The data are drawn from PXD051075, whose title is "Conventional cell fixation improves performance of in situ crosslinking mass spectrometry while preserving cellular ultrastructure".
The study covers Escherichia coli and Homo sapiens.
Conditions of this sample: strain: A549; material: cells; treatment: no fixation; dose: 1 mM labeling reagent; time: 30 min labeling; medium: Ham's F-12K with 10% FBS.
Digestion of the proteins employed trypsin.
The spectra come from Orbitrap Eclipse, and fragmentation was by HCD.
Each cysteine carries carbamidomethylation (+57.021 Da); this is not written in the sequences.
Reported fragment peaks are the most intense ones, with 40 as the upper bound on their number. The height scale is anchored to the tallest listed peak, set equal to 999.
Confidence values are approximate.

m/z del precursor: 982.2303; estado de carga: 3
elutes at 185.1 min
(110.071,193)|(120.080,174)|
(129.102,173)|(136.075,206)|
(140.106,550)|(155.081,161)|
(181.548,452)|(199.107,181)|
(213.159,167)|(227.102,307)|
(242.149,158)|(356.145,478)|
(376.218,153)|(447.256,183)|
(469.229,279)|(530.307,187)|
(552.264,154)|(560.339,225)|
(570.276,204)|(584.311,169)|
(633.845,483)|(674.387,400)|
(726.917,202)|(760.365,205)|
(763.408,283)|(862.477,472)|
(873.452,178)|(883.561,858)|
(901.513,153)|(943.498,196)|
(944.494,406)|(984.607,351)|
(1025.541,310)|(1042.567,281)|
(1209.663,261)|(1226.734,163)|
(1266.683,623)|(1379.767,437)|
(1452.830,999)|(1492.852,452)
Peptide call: VLVAQHDVYK(+56.03)GLLPEELTPLILATQK - strong
PTMs: propionylation on K10; Mass error: +0.2 ppm; Backbone bonds with an ion: 14 of 25; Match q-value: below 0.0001; Protein: Electron transfer flavoprotein subunit alpha, mitochondrial (ETFA, P13804); Organism: Homo sapiens; Measured neutral mass: 2943.669 Da; Residues whose order the peaks leave open: V1-L2, V3-D7, P14-E15, E16-L17, P19-I21, T24-K26
Peak assignments: {"110.071": "imm H", "129.102": "y1-H2O", "136.075": "imm Y", "199.107": "internal TP", "213.159": "b2", "227.102": "internal PE", "242.149": "internal K(+56.03)G", "356.145": "internal PEE", "376.218": "y3", "447.256": "y4", "469.229": "internal LPEE", "560.339": "y5", "570.276": "internal PEELT", "633.845": "b11^2+", "726.917": "y13^2+", "763.408": "b7", "862.477": "b8", "883.561": "y8", "984.607": "y9", "1025.541": "b9", "1209.663": "b10", "1226.734": "y11", "1266.683": "b11", "1379.767": "b12", "1452.830": "y13", "1492.852": "b13"}